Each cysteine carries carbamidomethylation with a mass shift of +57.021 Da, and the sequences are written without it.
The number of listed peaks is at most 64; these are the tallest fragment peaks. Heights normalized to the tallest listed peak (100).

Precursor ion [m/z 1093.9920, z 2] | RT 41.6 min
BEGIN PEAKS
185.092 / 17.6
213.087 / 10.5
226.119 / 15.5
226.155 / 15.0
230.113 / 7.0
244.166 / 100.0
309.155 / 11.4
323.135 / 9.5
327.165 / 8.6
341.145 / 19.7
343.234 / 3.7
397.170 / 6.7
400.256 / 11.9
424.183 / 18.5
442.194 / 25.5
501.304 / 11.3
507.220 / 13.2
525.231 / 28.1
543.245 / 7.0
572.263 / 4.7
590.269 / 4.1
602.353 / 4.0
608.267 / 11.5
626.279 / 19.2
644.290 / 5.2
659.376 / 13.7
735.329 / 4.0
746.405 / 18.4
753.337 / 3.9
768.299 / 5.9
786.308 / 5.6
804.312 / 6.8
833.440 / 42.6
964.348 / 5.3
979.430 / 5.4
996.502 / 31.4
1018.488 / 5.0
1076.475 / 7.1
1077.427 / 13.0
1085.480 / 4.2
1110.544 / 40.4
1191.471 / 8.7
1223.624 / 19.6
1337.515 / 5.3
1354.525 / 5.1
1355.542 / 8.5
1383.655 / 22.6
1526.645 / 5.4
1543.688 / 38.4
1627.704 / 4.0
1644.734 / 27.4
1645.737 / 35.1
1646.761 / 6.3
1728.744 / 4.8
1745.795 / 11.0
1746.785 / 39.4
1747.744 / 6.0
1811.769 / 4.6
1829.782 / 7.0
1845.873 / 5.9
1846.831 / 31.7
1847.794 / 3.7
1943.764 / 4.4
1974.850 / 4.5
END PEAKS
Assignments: 244.166 -> y2 +PK; 343.234 -> y3 +V; 400.256 -> y4 +G; 501.304 -> y5 +T; 602.353 -> y6 +T; 659.376 -> y7 +G; 746.405 -> y8 +S; 833.440 -> y9 +S; 996.502 -> y10 +Y; 1110.544 -> y11 +N; 1223.624 -> y12 +L; 1383.655 -> y13 +C; 1543.688 -> y14 +C; 1644.734 -> y15 +T; 1745.795 -> y16 +T; 1846.831 -> y17 +T; 213.087 -> b2 +DP; 341.145 -> b3 +Q; 442.194 -> b4 +T; 543.245 -> b5 +T; 644.290 -> b6 +T; 804.312 -> b7 +C; 964.348 -> b8 +C; 1077.427 -> b9 +L; 1191.471 -> b10 +N; 1354.525 -> b11 +Y; 226.155 -> y2-18; 1526.645 -> y14-17; 1627.704 -> y15-17; 1728.744 -> y16-17; 979.430 -> y18-17^2; 323.135 -> b3-18; 424.183 -> b4-18; 525.231 -> b5-18; 626.279 -> b6-18; 786.308 -> b7-18; 1337.515 -> b11-17; 185.092 -> a2; 1085.480 -> p-17^2; 226.119 -> PQ internal; 230.113 -> QT internal; 309.155 -> PQT-18 internal; 327.165 -> PQT internal; 1645.737 -> y15 M+1
Rank 1: DPQTTTCCLNYSSGTTGVPK
Probability: 99%
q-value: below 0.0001; Protein match: 4-coumarate-CoA ligase (SMACR_06545, A0A8S8ZSF7); Organism: Sordaria macrospora; Observed mass: 2185.969 Da

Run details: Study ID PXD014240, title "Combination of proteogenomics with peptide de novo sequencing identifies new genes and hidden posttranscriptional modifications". The sample is from Sordaria macrospora. Recorded for this sample: strain: R19027 (wild type); genotype: wild type; genome: PRJNA391581; material: mycelium; time: 7 days; medium: BMM liquid medium; method: trypsin digestion, pH 8. Enzyme: trypsin.